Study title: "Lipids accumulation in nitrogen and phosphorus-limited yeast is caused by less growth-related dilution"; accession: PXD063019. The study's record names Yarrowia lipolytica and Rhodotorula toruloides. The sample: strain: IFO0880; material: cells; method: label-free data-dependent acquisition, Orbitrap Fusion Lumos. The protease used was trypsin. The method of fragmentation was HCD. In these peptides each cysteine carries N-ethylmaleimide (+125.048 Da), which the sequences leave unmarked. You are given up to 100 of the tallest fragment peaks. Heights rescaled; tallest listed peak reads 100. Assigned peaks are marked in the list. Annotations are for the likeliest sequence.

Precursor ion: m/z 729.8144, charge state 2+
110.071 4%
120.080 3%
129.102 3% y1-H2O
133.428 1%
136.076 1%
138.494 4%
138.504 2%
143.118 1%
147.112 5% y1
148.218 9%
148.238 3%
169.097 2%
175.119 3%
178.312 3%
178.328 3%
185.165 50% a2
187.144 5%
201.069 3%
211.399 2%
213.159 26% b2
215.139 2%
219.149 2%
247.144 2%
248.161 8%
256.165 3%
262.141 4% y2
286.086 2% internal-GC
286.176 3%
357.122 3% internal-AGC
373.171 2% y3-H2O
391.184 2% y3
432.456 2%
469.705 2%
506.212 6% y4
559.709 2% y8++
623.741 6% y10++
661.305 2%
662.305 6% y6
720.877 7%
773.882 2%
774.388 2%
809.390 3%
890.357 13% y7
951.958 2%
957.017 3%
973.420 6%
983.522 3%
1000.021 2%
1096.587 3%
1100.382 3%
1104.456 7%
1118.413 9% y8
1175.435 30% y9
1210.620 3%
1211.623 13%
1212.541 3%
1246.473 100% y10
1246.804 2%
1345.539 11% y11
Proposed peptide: IVAGCCGVDEDK 99%
Monoisotopic mass: 1457.6167 Da | Error: -1.7 ppm